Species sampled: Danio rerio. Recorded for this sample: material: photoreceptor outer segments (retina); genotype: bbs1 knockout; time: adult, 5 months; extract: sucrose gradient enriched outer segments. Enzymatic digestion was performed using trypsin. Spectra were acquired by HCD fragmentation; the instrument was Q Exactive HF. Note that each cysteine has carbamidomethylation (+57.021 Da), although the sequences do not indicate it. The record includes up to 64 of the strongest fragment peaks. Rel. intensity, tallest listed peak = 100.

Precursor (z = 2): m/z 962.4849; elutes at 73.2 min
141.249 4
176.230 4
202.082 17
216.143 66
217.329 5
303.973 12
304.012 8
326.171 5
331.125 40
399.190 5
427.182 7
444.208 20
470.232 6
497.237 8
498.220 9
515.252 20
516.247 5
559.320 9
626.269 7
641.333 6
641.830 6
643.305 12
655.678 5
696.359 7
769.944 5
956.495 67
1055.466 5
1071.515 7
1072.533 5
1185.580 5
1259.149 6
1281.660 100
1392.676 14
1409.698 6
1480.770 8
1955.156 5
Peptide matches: {"SNELAQPLDPNWNGGLAK": 0.90}
Precursor error: +3.4 ppm
Protein match: Solute carrier family 6 member 6b isoform X1 (slc6a6b, A0AC58IEX0)
Protein positions: 602-619
Precursor neutral mass: 1922.955 Da
Order taken from the database: S1-N2, A5-Q6, P7-L8, P10-W12, N13-K18
Annotation: b2+ 202.082, internal-PLD 326.171, b3+ 331.125, b4-NH3+ 427.182, b4+ 444.208, b5-H2O+ 497.237, b5-NH3+ 498.220, y6+ 559.320, internal-PNWNGG 626.269, y12++ 641.333, y12++ M+1 641.830, b6+ 643.305, y13-H2O++ 696.359, y9+ 956.495, y10+ 1071.515, y12+ 1281.660